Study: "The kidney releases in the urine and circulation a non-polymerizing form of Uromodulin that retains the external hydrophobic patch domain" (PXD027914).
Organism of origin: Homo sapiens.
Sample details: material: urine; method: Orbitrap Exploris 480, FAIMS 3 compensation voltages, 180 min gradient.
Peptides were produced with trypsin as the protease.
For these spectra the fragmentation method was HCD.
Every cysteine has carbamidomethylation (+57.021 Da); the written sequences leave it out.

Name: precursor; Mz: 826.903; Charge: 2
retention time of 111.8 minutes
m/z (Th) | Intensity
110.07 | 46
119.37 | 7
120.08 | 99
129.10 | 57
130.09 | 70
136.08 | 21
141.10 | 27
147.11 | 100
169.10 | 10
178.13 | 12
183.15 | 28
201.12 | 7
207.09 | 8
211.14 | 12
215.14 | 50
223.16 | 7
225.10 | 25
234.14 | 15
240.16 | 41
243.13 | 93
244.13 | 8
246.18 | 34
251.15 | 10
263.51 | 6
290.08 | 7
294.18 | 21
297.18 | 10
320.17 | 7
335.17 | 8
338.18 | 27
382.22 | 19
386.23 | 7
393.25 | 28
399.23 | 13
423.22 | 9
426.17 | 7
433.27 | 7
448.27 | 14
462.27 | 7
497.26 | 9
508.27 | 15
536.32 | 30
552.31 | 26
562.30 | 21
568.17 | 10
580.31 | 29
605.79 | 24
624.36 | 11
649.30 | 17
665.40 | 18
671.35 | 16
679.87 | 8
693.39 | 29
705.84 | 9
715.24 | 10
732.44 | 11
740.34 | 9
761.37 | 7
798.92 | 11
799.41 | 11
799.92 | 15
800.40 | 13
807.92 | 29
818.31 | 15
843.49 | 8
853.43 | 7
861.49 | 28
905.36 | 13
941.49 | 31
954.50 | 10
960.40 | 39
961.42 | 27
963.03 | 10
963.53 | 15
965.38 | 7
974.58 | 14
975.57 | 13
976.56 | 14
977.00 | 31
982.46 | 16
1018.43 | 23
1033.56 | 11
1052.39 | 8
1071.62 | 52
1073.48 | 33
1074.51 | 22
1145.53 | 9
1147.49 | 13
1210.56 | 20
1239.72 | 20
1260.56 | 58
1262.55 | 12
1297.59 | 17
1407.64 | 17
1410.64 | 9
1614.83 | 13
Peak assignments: 110.07 [imm. H], 120.08 [imm. F], 129.10 [y1-H2O], 130.09 [y1-NH3], 136.08 [imm. Y], 147.11 [y1], 201.12 [internal LS], 207.09 [internal SH-H2O], 215.14 [a2], 223.16 [internal HL-CO], 225.10 [internal SH], 243.13 [b2], 246.18 [y2], 251.15 [internal HL], 320.17 [internal LSH-H2O], 338.18 [internal LSH], 393.25 [y3], 426.17 [internal YDF], 508.27 [y4], 552.31 [a5], 562.30 [b5-H2O], 568.17 [internal CEYD], 580.31 [b5], 605.79 [y9 2+], 649.30 [y10 2+], 665.40 [a6], 671.35 [y5], 693.39 [b6], 705.84 [y11 2+], 853.43 [b7], 960.40 [y7], 982.46 [b8], 1073.48 [y8], 1145.53 [b9], 1210.56 [y9], 1260.56 [b10], 1297.59 [y10], 1407.64 [b11]
Leading candidate: LELSHLCEYDFVK
Reliability: 0.99
Not ruled out: none close
Mods: only the fixed ones; Calculated mass: 1651.7916 Da; Matched intensity: 56%; Bond coverage: 11 of 12; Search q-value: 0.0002; Protein: Mannan-binding lectin serine protease 2 (MASP2, O00187); Taxon: Homo sapiens; Precursor neutral mass: 1651.791 Da; Order not shown by the fragments: L1-E2